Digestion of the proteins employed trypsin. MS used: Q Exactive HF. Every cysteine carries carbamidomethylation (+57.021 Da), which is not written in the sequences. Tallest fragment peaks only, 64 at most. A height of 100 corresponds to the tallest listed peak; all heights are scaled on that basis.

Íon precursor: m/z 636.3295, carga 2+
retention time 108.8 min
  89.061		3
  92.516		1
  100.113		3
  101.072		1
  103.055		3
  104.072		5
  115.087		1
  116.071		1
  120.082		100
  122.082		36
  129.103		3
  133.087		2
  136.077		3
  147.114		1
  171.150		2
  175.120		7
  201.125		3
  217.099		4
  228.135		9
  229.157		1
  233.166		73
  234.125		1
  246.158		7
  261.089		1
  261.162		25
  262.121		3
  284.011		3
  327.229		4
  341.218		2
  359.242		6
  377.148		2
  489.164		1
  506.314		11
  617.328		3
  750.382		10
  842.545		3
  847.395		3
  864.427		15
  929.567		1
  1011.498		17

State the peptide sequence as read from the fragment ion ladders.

The precursor m/z of 636.3295 at charge 2+ translates to a neutral mass of 1270.644 Da.

Here is the y series, read from the C-terminus and starting from water plus a proton (19.018):
y1 175.120: +156.102 = R
y2 246.158: +71.038 = A
y3 359.242: +113.084 = L/I
y4 506.314: +147.072 = F
y6 750.382: +244.068 = a mass that would fit D + E
y7 864.427: +114.045 = N
y8 1011.498: +147.071 = F
Interval from the last y ion to the full peptide (MH+): 260.15 = a mass that would fit F + L/I

Together the steps give [260.15]FN[244.068]FLAR, with each open stretch written as its mass. L = Leu or Ile.

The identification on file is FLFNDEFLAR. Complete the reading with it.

260.15 Da is FL, whose residues add up to 260.152.
244.068 Da is DE, whose residues add up to 244.070.
Peptide mass: 1270.635 Da (calculated).

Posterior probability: 0.99
Assigned peaks: 120.082 [imm F] | 233.166 [a2] | 261.162 [b2] | 1011.498 [y8] | 864.427 [y7] | 506.314 [y4] | 750.382 [y6] | 246.158 [y2] | 175.120 [y1] | 359.242 [y3] | 262.121 [internal-FN] | 847.395 [y7-NH3] | 377.148 [internal-FND] | 234.125 [internal-FN-CO]